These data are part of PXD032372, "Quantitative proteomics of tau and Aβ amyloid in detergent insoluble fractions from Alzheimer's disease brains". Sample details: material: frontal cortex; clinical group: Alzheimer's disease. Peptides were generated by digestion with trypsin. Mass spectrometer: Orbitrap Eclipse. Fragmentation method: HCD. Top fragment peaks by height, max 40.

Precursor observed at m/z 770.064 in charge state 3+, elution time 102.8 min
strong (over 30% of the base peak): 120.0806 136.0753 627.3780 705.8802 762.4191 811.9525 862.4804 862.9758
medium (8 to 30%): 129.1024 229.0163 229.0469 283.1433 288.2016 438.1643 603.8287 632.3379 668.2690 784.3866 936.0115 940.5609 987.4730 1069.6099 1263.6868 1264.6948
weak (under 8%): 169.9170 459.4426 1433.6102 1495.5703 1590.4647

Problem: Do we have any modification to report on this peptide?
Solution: Yes, this peptide has cyclisation to pyroglutamate on the N-terminus.

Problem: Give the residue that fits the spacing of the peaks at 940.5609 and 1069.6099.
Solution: A difference of 129.0490 is observed; it matches glutamate (E), residue mass 129.0426.

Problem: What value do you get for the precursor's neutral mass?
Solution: 2307.170 Da, the result of (m/z minus 1.00728) times 3.

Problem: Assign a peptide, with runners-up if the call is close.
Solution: (pyro)-QYYFTVLFGHEGQKPLELR (firm)

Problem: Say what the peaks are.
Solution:
m/z 288.2016: y2 +LR
m/z 627.3780: y5 +PLE
m/z 940.5609: y8 +GQK
m/z 1069.6099: y9 +E
m/z 603.8287: y10(2+) +H
m/z 1263.6868: y11 +G
m/z 632.3379: y11(2+)
m/z 705.8802: y12(2+) +F
m/z 762.4191: y13(2+) +L
m/z 811.9525: y14(2+) +V
m/z 862.4804: y15(2+) +T
m/z 936.0115: y16(2+) +F
m/z 438.1643: b3 +(pyro)-QYY
m/z 668.2690: b5-18
m/z 120.0806: imm. F
m/z 136.0753: imm. Y
m/z 862.9758: y15(2+) iso1

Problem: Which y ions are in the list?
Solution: y2, y5, y8, y9, y10, y11, y12, y13, y14, y15 and y16.

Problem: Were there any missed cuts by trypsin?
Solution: It has none.

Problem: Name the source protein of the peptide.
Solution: Ras-specific guanine nucleotide-releasing factor 2 (RASGRF2, O14827), residues 96 to 114.